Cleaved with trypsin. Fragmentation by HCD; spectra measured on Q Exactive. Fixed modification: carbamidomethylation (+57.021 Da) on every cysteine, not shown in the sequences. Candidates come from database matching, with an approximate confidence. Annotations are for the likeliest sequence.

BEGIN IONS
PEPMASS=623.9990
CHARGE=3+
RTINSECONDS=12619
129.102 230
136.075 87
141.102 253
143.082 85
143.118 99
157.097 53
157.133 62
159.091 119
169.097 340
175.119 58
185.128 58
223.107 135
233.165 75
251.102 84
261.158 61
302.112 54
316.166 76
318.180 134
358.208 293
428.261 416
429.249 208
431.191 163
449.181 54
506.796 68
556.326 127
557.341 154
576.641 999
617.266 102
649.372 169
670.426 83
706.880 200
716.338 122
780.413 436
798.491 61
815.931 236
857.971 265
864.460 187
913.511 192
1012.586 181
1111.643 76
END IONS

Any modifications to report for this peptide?
No modifications to list.

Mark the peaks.
m/z 261.158: y3
m/z 358.208: y4
m/z 429.249: y5
m/z 557.341: y6
m/z 670.426: y7
m/z 798.491: y8
m/z 913.511: y9
m/z 1012.586: y10
m/z 506.796: y10 2+
m/z 1111.643: y11
m/z 556.326: y11 2+
m/z 649.372: y12 2+
m/z 706.880: y13 2+
m/z 780.413: y14 2+
m/z 815.931: y15 2+
m/z 864.460: y16 2+
m/z 576.641: y16 3+
m/z 143.082: b2
m/z 129.102: y1-H2O
m/z 141.102: internal AP-CO
m/z 169.097: internal AP
m/z 302.112: internal DW
m/z 316.166: internal PAF
m/z 431.191: internal PAFD
m/z 449.181: internal FDW
m/z 716.338: internal PAFDWV
m/z 159.091: imm. W

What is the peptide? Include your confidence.
AAPAFDWVVDQLKAPGGK (prob. 99%)